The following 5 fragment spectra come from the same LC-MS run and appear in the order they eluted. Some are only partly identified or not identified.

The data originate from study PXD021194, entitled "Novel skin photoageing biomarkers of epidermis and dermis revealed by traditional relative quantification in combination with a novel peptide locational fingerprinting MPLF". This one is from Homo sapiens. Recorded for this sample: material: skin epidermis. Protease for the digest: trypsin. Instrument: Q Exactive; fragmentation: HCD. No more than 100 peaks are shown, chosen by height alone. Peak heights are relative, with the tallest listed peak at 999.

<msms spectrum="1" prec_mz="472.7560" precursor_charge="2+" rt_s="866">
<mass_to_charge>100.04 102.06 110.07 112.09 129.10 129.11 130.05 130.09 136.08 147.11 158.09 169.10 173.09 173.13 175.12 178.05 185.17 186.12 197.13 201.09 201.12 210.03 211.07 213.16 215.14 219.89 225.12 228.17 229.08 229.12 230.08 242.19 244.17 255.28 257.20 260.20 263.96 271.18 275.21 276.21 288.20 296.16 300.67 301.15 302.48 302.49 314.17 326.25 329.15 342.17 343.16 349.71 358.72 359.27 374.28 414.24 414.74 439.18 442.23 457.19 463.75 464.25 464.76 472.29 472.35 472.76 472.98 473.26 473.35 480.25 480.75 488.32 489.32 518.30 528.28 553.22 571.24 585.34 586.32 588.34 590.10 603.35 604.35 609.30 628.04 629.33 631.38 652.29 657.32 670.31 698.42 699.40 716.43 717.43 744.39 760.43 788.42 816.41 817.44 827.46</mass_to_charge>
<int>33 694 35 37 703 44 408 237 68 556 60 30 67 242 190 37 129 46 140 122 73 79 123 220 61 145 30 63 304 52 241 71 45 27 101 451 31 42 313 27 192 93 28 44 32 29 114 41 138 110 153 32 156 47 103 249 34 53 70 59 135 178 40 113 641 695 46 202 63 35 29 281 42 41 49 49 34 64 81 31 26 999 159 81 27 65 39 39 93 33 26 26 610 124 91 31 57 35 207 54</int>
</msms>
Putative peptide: (fo)-AEIDNVKK, 0.85
Monoisotopic mass: 943.4975 Da
Species: Homo sapiens
Order taken from the database: none
Identified fragments: [(603.35, "y5"), (129.10, "y1-H2O"), (472.76, "parent++"), (102.06, "immonium E"), (716.43, "y6"), (147.11, "y1"), (275.21, "y2"), (229.08, "b2"), (488.32, "y4"), (414.24, "y7-H2O++"), (230.08, "internal DN"), (130.09, "y1-NH3"), (473.26, "parent++ M+1"), (604.35, "y5 M+1"), (358.72, "y6++"), (343.16, "internal IDN"), (329.15, "internal DNV"), (463.75, "parent-H2O++"), (717.43, "y6 M+1"), (211.07, "b2-H2O"), (201.09, "a2"), (314.17, "a3"), (342.17, "b3"), (374.28, "y3"), (257.20, "y2-H2O"), (586.32, "y5-NH3"), (201.12, "internal ID-CO"), (442.23, "internal IDNV"), (585.34, "y5-H2O"), (228.17, "internal VK"), (457.19, "b4"), (827.46, "y7-H2O"), (439.18, "b4-H2O"), (229.12, "internal ID"), (553.22, "b5-H2O"), (489.32, "y4 M+1"), (652.29, "b6-H2O"), (571.24, "b5"), (414.74, "y7-H2O++ M+1"), (100.04, "b1"), (670.31, "b6"), (349.71, "y6-H2O++"), (276.21, "y2 M+1"), (698.42, "y6-H2O"), (699.40, "y6-NH3")]

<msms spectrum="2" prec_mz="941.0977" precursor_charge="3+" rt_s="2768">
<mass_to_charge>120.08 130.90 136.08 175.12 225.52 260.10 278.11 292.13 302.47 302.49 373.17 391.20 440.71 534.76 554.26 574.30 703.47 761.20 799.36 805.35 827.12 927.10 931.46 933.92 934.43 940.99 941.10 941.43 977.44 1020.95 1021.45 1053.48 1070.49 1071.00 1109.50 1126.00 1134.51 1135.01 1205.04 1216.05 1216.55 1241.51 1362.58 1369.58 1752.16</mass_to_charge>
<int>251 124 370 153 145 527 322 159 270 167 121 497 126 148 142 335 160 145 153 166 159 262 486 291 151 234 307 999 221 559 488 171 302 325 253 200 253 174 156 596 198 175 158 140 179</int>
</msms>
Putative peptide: (carb)-SFLYQVSSHEQSESTHGQTAPSTGGR, 0.40
Identified fragments: [(941.43, "parent+++ M+1"), (1216.05, "y23++"), (1020.95, "y20++"), (260.10, "b2-H2O"), (391.20, "b3"), (1021.45, "y20++ M+1"), (931.46, "y10"), (136.08, "immonium Y"), (574.30, "y6"), (1071.00, "y21++ M+1"), (278.11, "b2"), (941.10, "parent+++"), (1070.49, "y21++"), (933.92, "y18++"), (1134.51, "y22++"), (120.08, "immonium F"), (977.44, "y19++"), (1126.00, "y22-NH3++"), (1216.55, "y23++ M+1"), (1135.01, "y22++ M+1"), (292.13, "internal YQ"), (175.12, "y1"), (934.43, "y18++ M+1"), (534.76, "y11++"), (554.26, "b4")]

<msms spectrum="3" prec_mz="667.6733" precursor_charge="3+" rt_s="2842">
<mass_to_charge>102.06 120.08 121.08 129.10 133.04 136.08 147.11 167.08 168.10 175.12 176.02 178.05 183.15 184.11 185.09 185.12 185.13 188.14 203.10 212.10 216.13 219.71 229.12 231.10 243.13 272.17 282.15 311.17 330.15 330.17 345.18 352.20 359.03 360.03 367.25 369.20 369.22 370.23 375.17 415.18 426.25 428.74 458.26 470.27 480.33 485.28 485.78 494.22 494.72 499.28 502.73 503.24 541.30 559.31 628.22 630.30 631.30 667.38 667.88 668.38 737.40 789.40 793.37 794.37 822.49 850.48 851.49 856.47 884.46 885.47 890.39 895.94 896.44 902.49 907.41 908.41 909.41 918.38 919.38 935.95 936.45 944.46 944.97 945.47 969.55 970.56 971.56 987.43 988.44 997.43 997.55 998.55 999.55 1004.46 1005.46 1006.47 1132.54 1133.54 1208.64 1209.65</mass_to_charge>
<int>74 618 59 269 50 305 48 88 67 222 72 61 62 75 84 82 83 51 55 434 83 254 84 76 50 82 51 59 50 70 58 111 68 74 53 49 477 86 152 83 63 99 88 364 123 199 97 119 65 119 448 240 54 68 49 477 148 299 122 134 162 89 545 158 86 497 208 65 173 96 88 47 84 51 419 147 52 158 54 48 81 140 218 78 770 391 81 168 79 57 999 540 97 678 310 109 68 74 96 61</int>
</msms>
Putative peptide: LPLRPSEGFPNYC(cam)TPPR, 0.99
Monoisotopic mass: 1999.9938 Da
Species: Homo sapiens
Order taken from the database: L3-R4, P5-G8
Identified fragments: [(997.55, "b9"), (969.55, "a9"), (1004.46, "y8"), (120.08, "immonium F"), (793.37, "y6"), (998.55, "b9 M+1"), (850.48, "b8"), (369.22, "y3"), (630.30, "y5"), (502.73, "y8++"), (212.10, "internal PN"), (907.41, "y7"), (970.56, "a9 M+1"), (470.27, "y4"), (1005.46, "y8 M+1"), (136.08, "immonium Y"), (503.24, "y8++ M+1"), (175.12, "y1"), (944.97, "y16++ M+1"), (851.49, "b8 M+1"), (987.43, "y8-NH3"), (794.37, "y6 M+1"), (375.17, "internal PNY"), (631.30, "y5 M+1"), (908.41, "y7 M+1"), (944.46, "y16++"), (480.33, "b4"), (499.28, "b9++"), (494.22, "y8-NH3++"), (352.20, "y3-NH3"), (1006.47, "y8 M+2"), (999.55, "b9 M+2"), (1208.64, "b11"), (167.08, "internal PS-H2O"), (890.39, "y7-NH3"), (370.23, "y3 M+1"), (822.49, "a8"), (185.09, "internal PS"), (896.44, "y15++ M+1"), (272.17, "y2"), (185.12, "y3++"), (971.56, "a9 M+2"), (936.45, "y16-NH3++ M+1"), (988.44, "y8-NH3 M+1"), (945.47, "y16++ M+2"), (184.11, "internal PN-CO"), (102.06, "immonium E"), (494.72, "y8-NH3++ M+1"), (183.15, "a2"), (1209.65, "b11 M+1"), (121.08, "immonium F M+1"), (367.25, "internal PLR"), (909.41, "y7 M+2"), (133.04, "immonium C(cam)"), (935.95, "y16-NH3++"), (895.94, "y15++")]

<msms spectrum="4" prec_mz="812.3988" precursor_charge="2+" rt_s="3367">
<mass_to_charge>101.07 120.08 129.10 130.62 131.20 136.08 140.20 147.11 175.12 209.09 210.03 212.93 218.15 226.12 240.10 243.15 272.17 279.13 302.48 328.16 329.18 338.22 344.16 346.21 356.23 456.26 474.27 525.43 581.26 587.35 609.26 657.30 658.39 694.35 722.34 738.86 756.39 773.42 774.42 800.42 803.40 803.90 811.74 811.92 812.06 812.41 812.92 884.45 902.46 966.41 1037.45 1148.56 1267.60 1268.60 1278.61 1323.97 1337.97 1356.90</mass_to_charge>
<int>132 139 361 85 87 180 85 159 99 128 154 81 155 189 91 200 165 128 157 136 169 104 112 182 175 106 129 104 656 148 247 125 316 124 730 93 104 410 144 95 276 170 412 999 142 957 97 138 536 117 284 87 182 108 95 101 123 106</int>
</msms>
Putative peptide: NKLNDLEDALQQAK, carrying an aluminium ion in place of three protons (+23.958 Da) at an undetermined site, 0.90
Species: Homo sapiens
Identified fragments: [(722.34, "b6"), (581.26, "a5"), (902.46, "y8"), (773.42, "y7"), (129.10, "y1-H2O"), (658.39, "y6"), (1037.45, "b9"), (803.40, "parent-H2O++"), (609.26, "b5"), (243.15, "b2"), (226.12, "b2-NH3"), (346.21, "y3"), (356.23, "b3"), (803.90, "parent-H2O++ M+1"), (329.18, "y3-NH3"), (147.11, "y1"), (218.15, "y2"), (587.35, "y5"), (774.42, "y7 M+1"), (884.45, "y8-H2O"), (328.16, "internal QQA"), (101.07, "immonium Q"), (474.27, "y4"), (694.35, "a6"), (966.41, "b8"), (456.26, "y4-H2O"), (338.22, "b3-H2O"), (756.39, "y7-NH3")]

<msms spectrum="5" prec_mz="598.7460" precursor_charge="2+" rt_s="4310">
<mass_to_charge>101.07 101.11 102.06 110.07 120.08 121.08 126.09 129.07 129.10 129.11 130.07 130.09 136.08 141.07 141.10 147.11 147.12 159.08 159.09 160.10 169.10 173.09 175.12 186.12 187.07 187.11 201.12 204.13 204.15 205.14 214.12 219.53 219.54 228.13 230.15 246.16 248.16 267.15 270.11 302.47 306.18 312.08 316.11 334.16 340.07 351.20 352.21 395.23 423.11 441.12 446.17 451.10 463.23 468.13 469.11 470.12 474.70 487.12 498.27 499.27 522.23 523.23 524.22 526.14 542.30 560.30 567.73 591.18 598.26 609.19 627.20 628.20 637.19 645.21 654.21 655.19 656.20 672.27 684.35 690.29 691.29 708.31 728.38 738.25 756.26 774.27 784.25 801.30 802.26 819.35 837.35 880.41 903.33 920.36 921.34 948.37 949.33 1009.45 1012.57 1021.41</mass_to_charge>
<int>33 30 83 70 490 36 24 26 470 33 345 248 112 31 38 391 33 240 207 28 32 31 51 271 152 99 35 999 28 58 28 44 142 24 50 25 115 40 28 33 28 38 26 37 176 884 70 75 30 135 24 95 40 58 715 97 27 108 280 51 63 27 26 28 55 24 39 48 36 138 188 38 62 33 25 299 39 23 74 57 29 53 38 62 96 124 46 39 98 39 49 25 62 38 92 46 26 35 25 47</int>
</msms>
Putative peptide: DAEEWFFTK plus an aluminium ion in place of three protons (+23.958 Da), site not determined, 0.90
Species: Homo sapiens
Identified fragments: [(469.11, "b4"), (120.08, "immonium F"), (129.10, "y1-H2O"), (147.11, "y1"), (655.19, "b5"), (130.09, "y1-NH3"), (159.08, "a2"), (159.09, "immonium W"), (627.20, "a5"), (340.07, "b3"), (187.07, "b2"), (441.12, "a4"), (774.27, "a6"), (248.16, "y2"), (802.26, "b6"), (470.12, "b4 M+1"), (451.10, "b4-H2O"), (921.34, "a7"), (102.06, "immonium E"), (395.23, "y3"), (637.19, "b5-H2O"), (542.30, "y4"), (230.15, "y2-H2O"), (784.25, "b6-H2O"), (656.20, "b5 M+1"), (312.08, "a3"), (628.20, "a5 M+1"), (728.38, "y5"), (121.08, "immonium F M+1"), (101.11, "immonium K"), (160.10, "immonium W M+1"), (949.33, "b7")]